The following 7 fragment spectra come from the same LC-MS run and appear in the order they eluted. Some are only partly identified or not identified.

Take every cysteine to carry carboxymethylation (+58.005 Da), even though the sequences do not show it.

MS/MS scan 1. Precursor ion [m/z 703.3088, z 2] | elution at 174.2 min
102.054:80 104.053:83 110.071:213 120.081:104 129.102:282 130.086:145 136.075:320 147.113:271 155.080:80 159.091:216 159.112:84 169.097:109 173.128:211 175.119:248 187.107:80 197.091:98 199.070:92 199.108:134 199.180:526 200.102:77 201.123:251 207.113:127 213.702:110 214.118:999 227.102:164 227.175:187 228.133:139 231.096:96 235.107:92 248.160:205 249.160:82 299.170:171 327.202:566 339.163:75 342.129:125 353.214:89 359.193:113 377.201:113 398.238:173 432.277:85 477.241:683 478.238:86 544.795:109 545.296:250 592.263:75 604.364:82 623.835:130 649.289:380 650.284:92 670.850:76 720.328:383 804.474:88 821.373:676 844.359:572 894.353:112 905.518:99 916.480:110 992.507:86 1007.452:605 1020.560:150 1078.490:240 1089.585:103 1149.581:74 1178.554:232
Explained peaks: 175.119 [y1]; 844.359 [y7]; 201.123 [b2]; 173.128 [a2]; 102.054 [imm. E]
Candidates, best first:
#1 SICSLPCQPGER: low, 60%
#2 AYYLTENDMER as its M+1 isotope: very low, 5%
Observed mass: 1404.603 Da

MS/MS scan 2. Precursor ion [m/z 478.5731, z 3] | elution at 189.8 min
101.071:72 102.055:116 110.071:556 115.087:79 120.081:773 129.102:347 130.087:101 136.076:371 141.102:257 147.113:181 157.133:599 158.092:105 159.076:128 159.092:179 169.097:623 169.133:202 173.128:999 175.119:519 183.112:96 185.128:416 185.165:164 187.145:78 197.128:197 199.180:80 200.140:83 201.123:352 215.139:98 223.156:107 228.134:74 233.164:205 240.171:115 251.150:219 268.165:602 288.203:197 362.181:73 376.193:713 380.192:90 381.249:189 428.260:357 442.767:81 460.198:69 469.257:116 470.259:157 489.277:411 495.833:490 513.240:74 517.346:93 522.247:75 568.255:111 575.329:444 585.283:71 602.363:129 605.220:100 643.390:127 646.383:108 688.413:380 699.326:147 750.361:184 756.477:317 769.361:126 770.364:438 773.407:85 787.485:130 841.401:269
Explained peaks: 175.119 [y1]; 376.193 [y3]; 489.277 [y4]; 602.363 [y5]; 605.220 [b5]; 158.092 [y1-NH3]; 159.076 [a2]; 102.055 [imm. E]
Candidates, best first:
#1 DAKECLNLLSNR: fairly high, 90%
PTMs: only the fixed ones
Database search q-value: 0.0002
Protein's organism: Callithrix jacchus
Observed mass: 1432.697 Da

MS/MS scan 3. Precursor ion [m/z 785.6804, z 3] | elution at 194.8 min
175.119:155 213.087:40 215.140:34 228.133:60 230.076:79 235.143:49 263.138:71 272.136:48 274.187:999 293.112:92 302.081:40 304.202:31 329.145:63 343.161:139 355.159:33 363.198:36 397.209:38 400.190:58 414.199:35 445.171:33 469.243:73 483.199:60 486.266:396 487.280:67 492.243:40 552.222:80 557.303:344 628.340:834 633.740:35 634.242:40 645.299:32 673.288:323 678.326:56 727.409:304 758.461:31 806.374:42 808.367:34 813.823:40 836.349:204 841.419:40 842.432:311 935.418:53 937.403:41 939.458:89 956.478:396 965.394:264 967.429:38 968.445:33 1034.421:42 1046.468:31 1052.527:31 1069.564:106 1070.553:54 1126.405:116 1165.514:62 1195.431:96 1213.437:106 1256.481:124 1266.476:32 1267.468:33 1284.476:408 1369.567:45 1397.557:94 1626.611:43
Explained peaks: 175.119 [y1]; 363.198 [y3]; 492.243 [y4]; 678.326 [y5]; 806.374 [y6]; 935.418 [y7]; 1165.514 [y9]; 1046.468 [y8-H2O]
Candidates, best first:
#1 GLPSSASDM[+15.9949]SLQTEEQWETSR: fairly high, 90%
PTMs: oxidation on M9
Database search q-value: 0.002
Protein's organism: Callithrix jacchus
Observed mass: 2354.019 Da

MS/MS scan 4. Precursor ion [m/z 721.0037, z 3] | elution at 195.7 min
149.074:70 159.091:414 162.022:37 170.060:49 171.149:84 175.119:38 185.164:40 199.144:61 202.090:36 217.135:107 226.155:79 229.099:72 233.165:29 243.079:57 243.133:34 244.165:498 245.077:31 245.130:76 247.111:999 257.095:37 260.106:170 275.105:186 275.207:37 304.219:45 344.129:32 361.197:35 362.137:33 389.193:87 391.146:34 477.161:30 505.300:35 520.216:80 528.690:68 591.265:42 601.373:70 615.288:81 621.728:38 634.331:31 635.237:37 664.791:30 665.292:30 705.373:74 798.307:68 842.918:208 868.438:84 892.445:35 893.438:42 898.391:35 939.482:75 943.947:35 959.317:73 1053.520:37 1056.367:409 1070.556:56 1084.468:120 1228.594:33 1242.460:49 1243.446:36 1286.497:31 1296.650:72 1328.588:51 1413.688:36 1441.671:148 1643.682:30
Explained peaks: 244.165 [y2]; 601.373 [y5]; 1070.556 [y10]; 1296.650 [y12]; 842.918 [y16++]; 943.947 [y18++]; 275.105 [b2]; 362.137 [b3]; 477.161 [b4]; 226.155 [y2-H2O]; 1053.520 [y10-NH3]; 257.095 [b2-H2O]; 344.129 [b3-H2O]; 247.111 [a2]; 389.193 [internal PGPH]; 615.288 [internal PGPHPE]
Candidates, best first:
#1 CLSDPGPHPEPGEGEPFIPK: fairly high, 90%
PTMs: only the fixed ones
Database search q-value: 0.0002
Observed mass: 2159.989 Da
Probable second peptide in the scan: VVWPCYDSCPR/2 at m/z 720.80, with 175.119 [y1]; 199.144 [b2]; 520.216 [y4]; 798.307 [y6]; 959.317 [y7]; 1056.367 [y8]; 1242.460 [y9]

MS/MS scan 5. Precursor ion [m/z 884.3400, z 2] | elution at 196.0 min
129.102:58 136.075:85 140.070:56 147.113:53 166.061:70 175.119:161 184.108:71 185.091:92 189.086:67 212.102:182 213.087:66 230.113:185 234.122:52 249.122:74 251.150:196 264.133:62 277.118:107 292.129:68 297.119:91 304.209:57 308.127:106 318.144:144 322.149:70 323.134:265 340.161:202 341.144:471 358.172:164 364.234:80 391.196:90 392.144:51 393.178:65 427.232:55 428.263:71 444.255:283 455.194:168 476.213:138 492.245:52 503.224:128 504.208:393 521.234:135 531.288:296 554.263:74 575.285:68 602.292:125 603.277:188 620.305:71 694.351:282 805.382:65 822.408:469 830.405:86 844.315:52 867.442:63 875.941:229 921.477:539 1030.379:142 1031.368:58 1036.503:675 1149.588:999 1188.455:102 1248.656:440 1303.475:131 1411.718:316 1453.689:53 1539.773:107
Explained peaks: 147.113 [y1]; 308.127 [y2]; 455.194 [y3]; 554.263 [y4]; 844.315 [y6]; 1030.379 [y8]; 1188.455 [y10]; 1303.475 [y11]; 189.086 [b2]; 129.102 [y1-H2O]; 318.144 [b3-H2O]
Candidates, best first:
#1 TSFEDGTGECEVFCK: fairly high, 90%
PTMs: only the fixed ones
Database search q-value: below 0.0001
Protein's organism: Callithrix jacchus
Observed mass: 1766.665 Da
Probable second peptide in the scan: QTQYVLDVQYSPTAR/2 at m/z 884.95, with 175.119 [y1]; 230.113 [b2]; 358.172 [b3]; 444.255 [y4]; 521.234 [b4]; 531.288 [y5]; 620.305 [b5]; 694.351 [y6]; 822.408 [y7]; 921.477 [y8]; 1036.503 [y9]; 1149.588 [y10]; 1248.656 [y11]; 1411.718 [y12]; 1539.773 [y13]

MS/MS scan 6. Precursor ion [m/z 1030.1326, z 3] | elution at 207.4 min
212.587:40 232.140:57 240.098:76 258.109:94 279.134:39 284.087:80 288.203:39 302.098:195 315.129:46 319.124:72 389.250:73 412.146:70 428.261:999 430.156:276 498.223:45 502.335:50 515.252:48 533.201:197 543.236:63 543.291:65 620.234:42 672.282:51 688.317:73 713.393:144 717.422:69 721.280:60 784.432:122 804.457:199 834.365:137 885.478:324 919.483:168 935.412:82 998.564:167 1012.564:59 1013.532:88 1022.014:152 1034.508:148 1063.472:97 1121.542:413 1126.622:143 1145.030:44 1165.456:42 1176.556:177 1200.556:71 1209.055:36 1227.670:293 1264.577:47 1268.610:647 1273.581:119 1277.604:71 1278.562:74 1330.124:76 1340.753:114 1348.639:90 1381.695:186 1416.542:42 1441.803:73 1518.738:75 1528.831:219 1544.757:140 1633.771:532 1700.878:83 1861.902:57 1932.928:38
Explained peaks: 288.203 [y2]; 389.250 [y3]; 502.335 [y4]; 717.422 [y6]; 804.457 [y7]; 919.483 [y8]; 1034.508 [y9]; 1121.542 [y10]; 1268.610 [y11]; 1381.695 [y12]; 1544.757 [y13]; 1145.030 [y19++]; 1209.055 [y20++]; 1273.581 [y21++]; 1330.124 [y22++]; 302.098 [b3]; 430.156 [b4]; 543.236 [b5]; 672.282 [b6]; 1416.542 [b12]; 1264.577 [y21-H2O++]; 284.087 [b3-H2O]; 412.146 [b4-H2O]; 315.129 [internal GEQ]
Candidates, best first:
#1 DGEQIEQEEDNEKYIFSDDSSQLTIR: high, 99%
PTMs: none
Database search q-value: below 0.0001
Protein's organism: Callithrix jacchus
Observed mass: 3087.376 Da

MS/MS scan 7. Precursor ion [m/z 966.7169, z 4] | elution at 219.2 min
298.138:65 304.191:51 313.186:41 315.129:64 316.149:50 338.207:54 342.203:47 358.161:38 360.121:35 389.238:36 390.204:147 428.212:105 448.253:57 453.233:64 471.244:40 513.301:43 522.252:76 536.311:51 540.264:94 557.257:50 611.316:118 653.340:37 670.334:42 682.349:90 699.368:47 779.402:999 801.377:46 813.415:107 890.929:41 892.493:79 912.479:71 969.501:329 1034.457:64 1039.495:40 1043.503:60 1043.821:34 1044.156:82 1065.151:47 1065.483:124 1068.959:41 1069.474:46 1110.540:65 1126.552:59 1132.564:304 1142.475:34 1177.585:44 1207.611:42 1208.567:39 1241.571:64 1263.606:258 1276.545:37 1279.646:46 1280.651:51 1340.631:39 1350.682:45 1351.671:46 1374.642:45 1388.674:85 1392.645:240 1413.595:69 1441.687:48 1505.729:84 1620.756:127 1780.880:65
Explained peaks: 448.253 [y4]; 611.316 [y5]; 682.349 [y6]; 779.402 [y7]; 390.204 [y7++]; 892.493 [y8]; 1126.552 [y10]; 1241.571 [y11]; 1340.631 [y12]; 1441.687 [y13]; 1780.880 [y16]; 890.929 [y16++]; 1065.151 [y28+++]; 471.244 [b4]; 1177.585 [y11-CH4SO]; 338.207 [b3-H2O]; 453.233 [b4-H2O]; 540.264 [b5-H2O]; 653.340 [b6-H2O]; 298.138 [internal LDS-H2O]; 316.149 [internal LDS]; 342.203 [internal LLD]; 360.121 [internal PM[+15.9949]D]; 1065.483 [y28+++ M+1]
Candidates, best first:
#1 ELLDSLPM[+15.9949]DAYTHGCILHPELTVDSM[+15.9949]IPAYATTR: fairly high, 90%
PTMs: oxidation on M8 and oxidation on M26
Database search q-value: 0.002
Observed mass: 3862.838 Da

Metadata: Species in the dataset: Callithrix jacchus and Mus musculus. The study tracks how the protein composition of the postsynaptic density changes during brain development in mice (2 to 12 weeks) and common marmosets (0 to 24 months) using label-free proteomics of purified postsynaptic density fractions. This dataset holds a single marmoset brain run, so it supports no within-dataset comparison. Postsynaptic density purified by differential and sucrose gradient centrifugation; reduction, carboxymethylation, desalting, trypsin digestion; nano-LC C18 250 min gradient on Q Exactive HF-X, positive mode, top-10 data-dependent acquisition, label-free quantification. Experimental condition: health: normal; time: adult; extract: postsynaptic density fraction. Cleavage enzyme: trypsin. The mass spectrometer used was Q Exactive HF-X, with HCD as the fragmentation method.